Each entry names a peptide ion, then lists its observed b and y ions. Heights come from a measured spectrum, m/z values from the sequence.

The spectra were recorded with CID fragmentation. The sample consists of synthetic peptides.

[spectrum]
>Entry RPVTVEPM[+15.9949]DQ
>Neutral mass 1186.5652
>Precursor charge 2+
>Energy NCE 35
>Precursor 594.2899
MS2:
254.16  10 [b2], 262.10  50 [y2], 353.23  60 [b3], 390.22  10 [b7^2+]
409.14  20 [y3], 454.28  30 [b4], 463.74  30 [b8^2+], 506.19  750 [y4]
521.26  210 [b9^2+], 553.35  240 [b5], 635.23  100 [y5], 682.39  1000 [b6]
779.44  10 [b7], 835.35  40 [y7], 926.48  130 [b8], 1041.50  180 [b9]

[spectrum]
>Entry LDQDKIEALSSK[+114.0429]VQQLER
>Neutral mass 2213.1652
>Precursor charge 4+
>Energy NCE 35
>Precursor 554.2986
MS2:
175.12  30 [y1], 229.12  120 [b2], 273.16  10 [y4^2+], 304.16  100 [y2]
337.19  50 [y5^2+], 357.18  30 [b3], 386.72  40 [y6^2+], 396.88  40 [y9^3+]
417.25  200 [y3], 421.72  110 [b7^2+], 434.58  80 [y10^3+], 457.23  190 [b8^2+]
458.26  30 [y11^3+], 472.20  40 [b4], 481.59  10 [b12^3+], 501.27  20 [y12^3+]
507.79  90 [y7^2+], 513.78  220 [b9^2+], 514.61  60 [b13^3+], 538.97  70 [y13^3+]
545.30  440 [y4], 557.29  20 [b10^2+], 581.66  60 [y14^3+], 594.82  710 [y9^2+]
599.98  40 [b15^3+], 600.30  90 [b5], 600.81  20 [b11^2+], 620.01  200 [y15^3+]
637.68  30 [b16^3+], 651.36  450 [y10^2+], 662.69  1000 [y16^3+], 673.36  210 [y5]
686.88  350 [y11^2+], 701.03  700 [y17^3+], 713.38  90 [b6], 721.88  40 [b12^2+]
751.40  70 [y12^2+], 771.41  30 [b13^2+], 772.43  190 [y6], 807.94  20 [y13^2+]
835.44  30 [b14^2+], 842.43  70 [b7], 899.47  40 [b15^2+], 913.46  180 [b8]
1014.57  10 [y7], 1026.55  40 [b9]

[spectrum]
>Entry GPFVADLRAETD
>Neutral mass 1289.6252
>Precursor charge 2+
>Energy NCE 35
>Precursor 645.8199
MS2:
235.09  170 [y2], 302.15  150 [b3], 364.14  20 [y3], 401.22  210 [b4]
435.17  70 [y4], 445.71  30 [y8^2+], 464.26  20 [b9^2+], 472.26  230 [b5]
495.25  30 [y9^2+], 528.78  170 [b10^2+], 568.78  160 [y10^2+], 579.30  1000 [b11^2+]
587.28  210 [b6], 591.27  260 [y5], 617.31  410 [y11^2+], 700.37  170 [b7]
704.36  300 [y6], 819.38  590 [y7], 856.47  280 [b8], 890.42  890 [y8]
927.50  120 [b9], 989.49  250 [y9], 1056.55  550 [b10], 1136.56  70 [y10]

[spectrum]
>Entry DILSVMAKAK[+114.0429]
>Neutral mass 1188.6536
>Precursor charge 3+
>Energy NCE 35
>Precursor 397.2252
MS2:
229.12  230 [b2], 261.16  20 [y1], 332.19  60 [y2], 342.20  40 [b3]
381.22  60 [y6^2+], 424.74  110 [y7^2+], 429.23  20 [b4], 429.74  10 [b8^2+]
460.29  20 [y3], 481.28  1000 [y8^2+], 531.32  60 [y4], 662.37  70 [y5]
761.43  20 [y6]

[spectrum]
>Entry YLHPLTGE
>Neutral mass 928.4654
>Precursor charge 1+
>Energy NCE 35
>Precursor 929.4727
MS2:
306.13  50 [y3], 414.21  630 [b3], 419.21  30 [y4], 511.27  30 [b4]
516.27  1000 [y5], 624.35  260 [b5], 653.33  420 [y6], 725.40  380 [b6]
766.41  20 [y7], 782.42  300 [b7]

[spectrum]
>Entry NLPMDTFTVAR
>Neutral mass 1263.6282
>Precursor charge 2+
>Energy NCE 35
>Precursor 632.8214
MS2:
228.13  60 [b2], 446.27  10 [y4], 519.26  1000 [y9^2+], 575.80  20 [y10^2+]
593.34  10 [y5], 694.39  10 [y6], 809.42  20 [y7], 1019.49  10 [b9]
1037.51  560 [y9]

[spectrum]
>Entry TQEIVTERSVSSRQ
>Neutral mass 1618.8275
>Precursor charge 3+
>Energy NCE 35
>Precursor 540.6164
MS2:
195.61  20 [y3^2+], 230.11  80 [b2], 359.16  40 [b3], 410.23  10 [y7^2+]
472.24  20 [b4], 474.75  20 [y8^2+], 477.24  50 [y4], 522.77  40 [b9^2+]
525.27  50 [y9^2+], 572.30  20 [b10^2+], 574.80  120 [y10^2+], 631.35  140 [y11^2+]
663.34  10 [y6], 695.87  1000 [y12^2+], 737.39  20 [b13^2+], 759.90  20 [y13^2+]

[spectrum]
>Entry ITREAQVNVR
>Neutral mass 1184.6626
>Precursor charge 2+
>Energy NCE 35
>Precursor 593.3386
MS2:
175.12  112 [y1], 215.14  38 [b2], 274.19  75 [y2], 286.16  25 [b5^2+]
308.18  12 [y5^2+], 343.70  25 [y6^2+], 350.19  12 [b6^2+], 371.24  300 [b3]
388.23  150 [y3], 399.73  38 [b7^2+], 456.75  112 [b8^2+], 486.27  188 [y8^2+]
487.30  400 [y4], 500.28  175 [b4], 506.28  137 [b9^2+], 536.80  288 [y9^2+]
571.32  1000 [b5], 615.36  200 [y5], 686.39  575 [y6], 699.38  288 [b6]
798.45  375 [b7], 815.44  812 [y7], 912.49  462 [b8], 1011.56  475 [b9]